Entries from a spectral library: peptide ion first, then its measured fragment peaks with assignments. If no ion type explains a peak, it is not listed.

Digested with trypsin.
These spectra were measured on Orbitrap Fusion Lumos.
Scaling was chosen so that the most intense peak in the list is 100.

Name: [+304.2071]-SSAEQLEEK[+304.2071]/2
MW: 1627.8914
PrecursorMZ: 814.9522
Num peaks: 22
305.214 37 whole tag
364.252 11 a1
392.246 44 b1
451.319 71 y1
479.278 15 b2
550.315 29 b3
580.362 71 y2
679.360 69 b4
709.406 76 y3
779.420 18 a5
805.943 42 precursor-H2O(2+)
807.416 100 b5
822.487 30 y4
892.505 12 a6
920.502 62 b6
933.525 12 y5-NH3
950.544 39 y5
1049.546 78 b7
1079.588 37 y6
1150.620 19 y7
1178.583 54 b8
1237.659 36 y8
Match confidence: 99%